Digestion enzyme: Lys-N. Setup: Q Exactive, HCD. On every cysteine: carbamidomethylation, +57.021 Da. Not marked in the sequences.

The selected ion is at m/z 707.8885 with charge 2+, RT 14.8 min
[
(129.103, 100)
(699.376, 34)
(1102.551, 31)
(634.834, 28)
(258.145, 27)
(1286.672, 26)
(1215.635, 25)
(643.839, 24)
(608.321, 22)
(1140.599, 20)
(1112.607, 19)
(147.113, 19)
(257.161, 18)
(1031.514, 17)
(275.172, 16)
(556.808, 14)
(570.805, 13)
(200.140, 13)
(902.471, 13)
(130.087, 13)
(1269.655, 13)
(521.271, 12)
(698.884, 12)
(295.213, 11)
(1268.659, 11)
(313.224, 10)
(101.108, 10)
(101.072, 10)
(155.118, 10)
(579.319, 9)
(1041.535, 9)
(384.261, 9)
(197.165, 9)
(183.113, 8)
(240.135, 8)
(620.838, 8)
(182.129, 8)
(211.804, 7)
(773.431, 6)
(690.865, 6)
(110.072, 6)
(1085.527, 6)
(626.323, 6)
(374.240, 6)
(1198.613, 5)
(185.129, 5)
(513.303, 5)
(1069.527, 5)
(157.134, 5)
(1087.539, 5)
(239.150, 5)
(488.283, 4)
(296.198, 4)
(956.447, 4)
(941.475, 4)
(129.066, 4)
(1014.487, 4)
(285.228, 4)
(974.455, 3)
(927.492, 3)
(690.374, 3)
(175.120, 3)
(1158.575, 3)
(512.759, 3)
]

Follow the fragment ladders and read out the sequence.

The 2+ precursor at m/z 707.8885 corresponds to a neutral mass of 1413.762 Da.

y series (read from the C-terminus; start 19.018, water plus a proton):
y1 147.113: +128.095 = K
y2 275.172: +128.059 = Q
y3 374.240: +99.068 = V
y4 488.283: +114.043 = N
y6 773.431: +285.148 = a gap that may be E + R, or V + W (this step gives no order)
y7 902.471: +129.040 = E
y8 1031.514: +129.043 = E
y9 1102.551: +71.037 = A
y10 1215.635: +113.084 = L/I
y11 1286.672: +71.037 = A
Remaining mass between the last y ion and MH+: 128.10 = K

We read the b series from the N-terminus, starting from a proton (1.007):
b2 200.140: +199.133 = a gap that may be A + K (this step gives no order)
b3 313.224: +113.084 = L/I
b4 384.261: +71.037 = A
b5 513.303: +129.042 = E
b? 927.492: +414.189 = an unread stretch
b? 1041.535: +114.043 = N
b? 1140.599: +99.064 = V
b? 1268.659: +128.060 = Q
Spacing between the final b ion and MH+ minus water: 128.10 = K

The steps fix KALAEE(285.148 Da)NVQK, where a mass stands for residues that they leave open. L = Leu or Ile.

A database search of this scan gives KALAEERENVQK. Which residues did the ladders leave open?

The gap of 285.148 is RE, calculated 285.144.
Whole peptide: calculated 1413.758 Da, measured 1413.762.

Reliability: almost certain
Matched peaks:
* 101.072 = Imm-Q
* 101.108 = a(1)
* 129.103 = y(1)-H2O
* 130.087 = y(1)-NH3
* 147.113 = y(1)
* 157.134 = int AL-CO
* 182.129 = b(2)-H2O
* 183.113 = b(2)-NH3
* 185.129 = int AL
* 200.140 = b(2)
* 257.161 = y(2)-H2O
* 258.145 = y(2)-NH3
* 275.172 = y(2)
* 285.228 = a(3)
* 295.213 = b(3)-H2O
* 296.198 = b(3)-NH3
* 313.224 = b(3)
* 374.240 = y(3)
* 384.261 = b(4)
* 488.283 = y(4)
* 512.759 = b(9)-NH3 2+
* 513.303 = b(5)
* 521.271 = b(9) 2+
* 570.805 = b(10) 2+
* 608.321 = y(10) 2+
* 626.323 = b(11)-NH3 2+
* 634.834 = b(11) 2+
* 643.839 = y(11) 2+
* 698.884 = prec-H2O 2+
* 699.376 = prec-NH3 2+
* 773.431 = y(6)
* 902.471 = y(7)
* 927.492 = b(8)
* 1014.487 = y(8)-NH3
* 1031.514 = y(8)
* 1041.535 = b(9)
* 1085.527 = y(9)-NH3
* 1102.551 = y(9)
* 1112.607 = a(10)
* 1140.599 = b(10)
* 1198.613 = y(10)-NH3
* 1215.635 = y(10)
* 1268.659 = b(11)
* 1269.655 = y(11)-NH3
* 1286.672 = y(11)